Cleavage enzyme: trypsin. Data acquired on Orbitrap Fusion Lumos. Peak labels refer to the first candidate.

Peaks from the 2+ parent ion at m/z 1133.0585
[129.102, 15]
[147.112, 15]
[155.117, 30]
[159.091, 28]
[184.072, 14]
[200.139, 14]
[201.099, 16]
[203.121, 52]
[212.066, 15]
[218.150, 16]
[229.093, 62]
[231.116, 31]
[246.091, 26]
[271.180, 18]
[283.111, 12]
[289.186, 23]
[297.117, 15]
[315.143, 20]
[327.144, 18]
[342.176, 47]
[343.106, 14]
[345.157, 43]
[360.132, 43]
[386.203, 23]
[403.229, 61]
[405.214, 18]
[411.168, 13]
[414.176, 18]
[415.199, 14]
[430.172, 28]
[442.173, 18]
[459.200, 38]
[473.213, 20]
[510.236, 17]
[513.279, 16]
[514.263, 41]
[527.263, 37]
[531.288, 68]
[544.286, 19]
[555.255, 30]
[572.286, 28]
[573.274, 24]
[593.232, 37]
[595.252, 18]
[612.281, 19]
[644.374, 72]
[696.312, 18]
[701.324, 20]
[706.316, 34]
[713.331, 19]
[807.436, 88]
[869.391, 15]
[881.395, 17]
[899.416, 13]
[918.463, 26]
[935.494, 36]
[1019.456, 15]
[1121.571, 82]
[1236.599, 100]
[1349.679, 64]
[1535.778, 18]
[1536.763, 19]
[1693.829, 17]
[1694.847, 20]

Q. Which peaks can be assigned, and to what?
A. 147.11 -> y1 | 218.15 -> y2 | 289.19 -> y3 | 403.23 -> y4 | 531.29 -> y5 | 644.37 -> y6 | 807.44 -> y7 | 935.49 -> y8 | 1121.57 -> y9 | 1236.60 -> y10 | 1349.68 -> y11 | 1535.78 -> y12 | 1693.83 -> y14 | 231.12 -> b2 | 345.16 -> b3 | 459.20 -> b4 | 572.29 -> b5 | 129.10 -> y1-18 | 200.14 -> y2-18 | 386.20 -> y4-17 | 514.26 -> y5-17 | 918.46 -> y8-17 | 327.14 -> b3-18 | 442.17 -> b4-17 | 555.26 -> b5-17 | 612.28 -> b6-17 | 713.33 -> b7-17 | 899.42 -> b8-17 | 203.12 -> a2 | 201.10 -> int NN-28 | 229.09 -> int NN | 246.09 -> int MN | 315.14 -> int WQ | 342.18 -> int NNL | 360.13 -> int MNN | 405.21 -> int QYL | 415.20 -> int WID | 430.17 -> int DWQ | 593.23 -> int DWQY | 159.09 -> imm(W)

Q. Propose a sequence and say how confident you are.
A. {"VMNNLGTWIDWQYLQNAAK": "99%"}

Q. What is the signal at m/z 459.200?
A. Peak at m/z 459.200, assigned b4: the first 4 residues (VMNN), charge 1+.

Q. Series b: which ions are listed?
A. b2, b3, b4 and b5.

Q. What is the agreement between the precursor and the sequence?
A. The m/z calculates to 1133.0597, so the error is -1.0 ppm.

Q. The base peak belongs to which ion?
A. m/z 1236.599 corresponds to y10, i.e. the last 10 residues (DWQYLQNAAK), charge 1+.